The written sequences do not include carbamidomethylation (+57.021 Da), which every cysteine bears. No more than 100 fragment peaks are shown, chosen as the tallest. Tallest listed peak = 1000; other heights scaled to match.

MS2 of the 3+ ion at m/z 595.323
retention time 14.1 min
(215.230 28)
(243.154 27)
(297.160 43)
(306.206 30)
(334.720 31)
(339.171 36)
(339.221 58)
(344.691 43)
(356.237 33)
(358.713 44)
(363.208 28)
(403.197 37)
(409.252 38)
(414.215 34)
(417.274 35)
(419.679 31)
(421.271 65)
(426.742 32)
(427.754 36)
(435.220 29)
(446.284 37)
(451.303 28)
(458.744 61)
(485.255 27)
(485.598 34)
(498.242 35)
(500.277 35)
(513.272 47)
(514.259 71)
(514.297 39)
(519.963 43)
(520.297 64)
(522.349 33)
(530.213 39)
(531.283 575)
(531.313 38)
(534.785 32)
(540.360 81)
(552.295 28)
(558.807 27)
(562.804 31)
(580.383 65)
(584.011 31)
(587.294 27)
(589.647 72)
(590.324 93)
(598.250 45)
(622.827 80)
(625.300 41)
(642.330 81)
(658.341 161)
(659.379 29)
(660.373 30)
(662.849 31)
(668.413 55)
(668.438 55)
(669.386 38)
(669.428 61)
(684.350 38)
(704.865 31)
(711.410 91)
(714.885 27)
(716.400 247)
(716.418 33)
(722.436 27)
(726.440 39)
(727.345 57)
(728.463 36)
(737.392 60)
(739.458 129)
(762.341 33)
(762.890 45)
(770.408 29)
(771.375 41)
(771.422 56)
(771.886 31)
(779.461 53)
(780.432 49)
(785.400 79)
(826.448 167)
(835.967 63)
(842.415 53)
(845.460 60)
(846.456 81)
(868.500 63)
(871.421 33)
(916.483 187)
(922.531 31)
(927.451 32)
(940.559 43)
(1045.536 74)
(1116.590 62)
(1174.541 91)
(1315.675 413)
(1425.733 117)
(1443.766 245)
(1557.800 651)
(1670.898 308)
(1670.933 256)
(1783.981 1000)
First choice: LLNKAQAEAEGKPAESK (high)
Mods: none | Chemical formula: C76H130N22O27 | Calculated mass: 1782.9476 Da | Backbone bonds with an ion: 13 of 16 | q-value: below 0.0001 | Measured neutral mass: 1782.947 Da | Order not shown by the fragments: P13-A14, E15-K17
Assignments:
- y8-H2O(2+), 414.215
- b4-H2O, 451.303
- y9(2+), 458.744
- y5-H2O, 513.272
- y5-NH3, 514.259
- b5-H2O, 522.349
- y5, 531.283
- b10(2+), 534.785
- b5, 540.360
- precursor-NH3(3+), 589.647
- y12(2+), 622.827
- y13(2+), 658.341
- y6, 659.379
- b6, 668.413
- b14(2+), 711.410
- y7, 716.400
- b7-NH3, 722.436
- b7, 739.458
- y15-H2O(2+), 770.408
- y8, 845.460
- b8, 868.500
- y9, 916.483
- y10, 1045.536
- y13, 1315.675
- y14-H2O, 1425.733
- y14, 1443.766
- y15, 1557.800
- y16, 1670.898
- precursor, 1783.981

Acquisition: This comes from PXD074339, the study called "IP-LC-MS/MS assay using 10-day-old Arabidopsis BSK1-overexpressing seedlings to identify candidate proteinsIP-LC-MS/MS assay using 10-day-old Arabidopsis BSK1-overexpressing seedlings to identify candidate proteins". The material is from Arabidopsis thaliana. Sample details: material: seedlings; time: 10 days; extract: anti-GFP immunoprecipitation. Proteins were subjected to digestion with trypsin. The instrument was timsTOF Pro, and the fragmentation method was CID.